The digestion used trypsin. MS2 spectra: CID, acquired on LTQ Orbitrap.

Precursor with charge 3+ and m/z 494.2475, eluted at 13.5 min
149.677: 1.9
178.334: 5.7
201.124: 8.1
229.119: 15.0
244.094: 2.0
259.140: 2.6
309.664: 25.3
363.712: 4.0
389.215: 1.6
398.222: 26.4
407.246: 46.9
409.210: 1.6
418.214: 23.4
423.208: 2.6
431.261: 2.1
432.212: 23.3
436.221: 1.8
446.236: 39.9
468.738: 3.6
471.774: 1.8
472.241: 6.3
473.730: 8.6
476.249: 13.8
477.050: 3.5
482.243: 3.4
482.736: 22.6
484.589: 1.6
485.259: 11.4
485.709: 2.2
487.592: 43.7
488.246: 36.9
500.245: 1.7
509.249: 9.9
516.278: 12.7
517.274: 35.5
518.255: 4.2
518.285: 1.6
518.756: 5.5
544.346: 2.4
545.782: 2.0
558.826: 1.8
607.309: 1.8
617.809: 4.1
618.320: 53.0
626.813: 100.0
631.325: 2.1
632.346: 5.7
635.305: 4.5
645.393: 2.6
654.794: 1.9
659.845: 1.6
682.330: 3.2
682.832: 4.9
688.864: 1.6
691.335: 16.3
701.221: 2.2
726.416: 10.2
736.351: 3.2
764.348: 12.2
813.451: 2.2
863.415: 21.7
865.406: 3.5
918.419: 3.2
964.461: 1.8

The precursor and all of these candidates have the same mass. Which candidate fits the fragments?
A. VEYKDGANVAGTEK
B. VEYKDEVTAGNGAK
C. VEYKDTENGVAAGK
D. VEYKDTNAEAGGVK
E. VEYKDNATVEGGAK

The answer is VEYKDEVTAGNGAK, option B. Matched b and y ions stand at 4 for A, 16 for B, 6 for C, 6 for D and 4 for E.

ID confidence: 0.99
Marked peaks: 626.813 = y12++ | 618.320 = y7 | 446.236 = y5 | 488.246 = precursor-H2O+++ | 517.274 = y6 | 309.664 = y7++ | 418.214 = y12+++ | 432.212 = b7++ | 482.736 = b8++ | 863.415 = b7 | 691.335 = y13++ | 229.119 = b2 | 764.348 = b6 | 509.249 = b9-H2O++ | 473.730 = b8-H2O++ | 201.124 = a2 | 472.241 = internal KDEV | 682.832 = y13-H2O++ isotope | 635.305 = b5 | 518.255 = b9++ | 617.809 = y12-H2O++ | 682.330 = y13-H2O++ | 736.351 = a6 | 259.140 = y6++ | 423.208 = b7-H2O++ | 607.309 = a5 | 964.461 = b8 | 500.245 = y6-NH3 | 389.215 = y4